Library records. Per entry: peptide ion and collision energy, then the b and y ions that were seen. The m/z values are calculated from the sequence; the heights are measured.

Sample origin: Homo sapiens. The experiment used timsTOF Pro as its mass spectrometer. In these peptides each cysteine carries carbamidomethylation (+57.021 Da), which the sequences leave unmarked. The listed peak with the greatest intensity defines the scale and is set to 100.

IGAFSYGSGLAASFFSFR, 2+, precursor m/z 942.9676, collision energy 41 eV
-----
mass=389.218;height=48 b4
mass=409.219;height=52 y3
mass=476.250;height=55 b5
mass=556.288;height=75 y4
mass=639.314;height=18 b6
mass=696.335;height=34 b7
mass=703.356;height=41 y5
mass=783.367;height=35 b8
mass=790.388;height=55 y6
mass=840.389;height=31 b9
mass=861.425;height=39 y7
mass=932.462;height=41 y8
mass=953.473;height=29 b10
mass=1024.510;height=30 b11
mass=1045.547;height=56 y9
mass=1102.568;height=85 y10
mass=1189.600;height=60 y11
mass=1246.621;height=100 y12
mass=1329.647;height=39 b14
mass=1409.685;height=34 y13
mass=1476.716;height=39 b15
mass=1496.717;height=49 y14
mass=1563.748;height=23 b16
-----

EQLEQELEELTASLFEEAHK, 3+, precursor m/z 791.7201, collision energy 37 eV
-----
mass=258.108;height=62 b2
mass=371.193;height=38 b3
mass=484.251;height=45 y4
mass=500.235;height=56 b4
mass=516.261;height=96 y9^2
mass=613.294;height=29 y5
mass=623.327;height=55 y11^2
mass=757.336;height=45 b6
mass=760.362;height=37 y6
mass=808.912;height=62 y14^2
mass=870.420;height=37 b7
mass=873.446;height=33 y7
mass=937.463;height=100 y16^2
mass=960.479;height=42 y8
mass=999.463;height=23 b8
mass=1001.984;height=57 y17^2
mass=1031.516;height=55 y9
mass=1128.505;height=79 b9
mass=1132.563;height=11 y10
mass=1245.647;height=38 y11
mass=1342.637;height=12 b11
-----

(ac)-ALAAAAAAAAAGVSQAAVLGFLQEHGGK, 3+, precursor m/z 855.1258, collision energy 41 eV
-----
mass=298.176;height=65 b3
mass=369.213;height=37 b4
mass=398.215;height=51 y4
mass=440.250;height=54 b5
mass=511.287;height=99 b6
mass=527.257;height=42 y5
mass=582.325;height=99 b7
mass=653.362;height=71 b8
mass=655.316;height=31 y6
mass=724.399;height=72 b9
mass=768.400;height=33 y7
mass=771.407;height=26 y15^2
mass=795.436;height=40 b10
mass=820.941;height=49 y16^2
mass=849.452;height=100 y17^2
mass=884.971;height=42 y18^2
mass=915.468;height=41 y8
mass=920.489;height=12 y19^2
mass=956.008;height=54 y20^2
mass=972.490;height=29 y9
mass=991.526;height=48 y21^2
mass=1027.045;height=57 y22^2
mass=1062.563;height=54 y23^2
mass=1085.574;height=30 y10
mass=1098.082;height=52 y24^2
mass=1169.119;height=63 y26^2
mass=1184.642;height=33 y11
mass=1255.679;height=27 y12
mass=1326.716;height=30 y13
mass=1541.807;height=7 y15
-----

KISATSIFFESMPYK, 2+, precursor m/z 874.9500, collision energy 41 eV
-----
mass=310.176;height=95 y2
mass=407.229;height=89 y3
mass=588.335;height=95 b6
mass=625.301;height=100 y5
mass=701.419;height=39 b7
mass=754.344;height=51 y6
mass=848.488;height=62 b8
mass=901.412;height=85 y7
mass=1248.597;height=75 y10
mass=1342.671;height=52 b12
mass=1507.714;height=69 y13
mass=1620.798;height=78 y14
-----

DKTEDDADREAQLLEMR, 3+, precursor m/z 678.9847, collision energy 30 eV
-----
mass=474.219;height=60 b4
mass=589.246;height=52 b5
mass=661.370;height=64 y5
mass=704.273;height=19 b6
mass=723.854;height=28 y12^2
mass=744.334;height=62 b13^2
mass=775.310;height=72 b7
mass=781.367;height=52 y13^2
mass=800.876;height=38 b14^2
mass=845.889;height=43 y14^2
mass=865.397;height=7 b15^2
mass=896.413;height=100 y15^2
mass=989.508;height=56 y8
-----

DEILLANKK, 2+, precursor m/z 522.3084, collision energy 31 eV
-----
mass=245.077;height=40 b2
mass=275.208;height=25 y2
mass=358.161;height=42 b3
mass=389.251;height=51 y3
mass=460.288;height=29 y4
mass=573.372;height=67 y5
mass=686.456;height=100 y6
mass=799.540;height=27 y7
mass=897.504;height=19 b8
mass=928.583;height=16 y8
-----

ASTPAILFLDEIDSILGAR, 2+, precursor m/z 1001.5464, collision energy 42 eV
-----
mass=303.178;height=79 y3
mass=357.177;height=73 b4
mass=428.214;height=21 b5
mass=529.346;height=100 y5
mass=541.298;height=61 b6
mass=616.378;height=91 y6
mass=654.382;height=62 b7
mass=731.405;height=100 y7
mass=801.451;height=31 b8
mass=844.489;height=68 y8
mass=914.535;height=43 b9
mass=973.531;height=83 y9
mass=1029.562;height=78 b10
mass=1088.558;height=35 y10
mass=1271.688;height=83 b12
mass=1348.711;height=25 y12
mass=1461.795;height=68 y13
-----

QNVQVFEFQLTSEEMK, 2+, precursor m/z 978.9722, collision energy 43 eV
-----
mass=342.177;height=74 b3
mass=407.196;height=45 y3
mass=470.236;height=45 b4
mass=536.238;height=100 y4
mass=569.304;height=88 b5
mass=623.271;height=81 y5
mass=716.373;height=35 b6
mass=724.318;height=51 y6
mass=837.402;height=95 y7
mass=845.415;height=29 b7
mass=965.461;height=39 y8
mass=1112.529;height=53 y9
mass=1233.626;height=41 b10
mass=1388.640;height=32 y11
mass=1487.709;height=40 y12
-----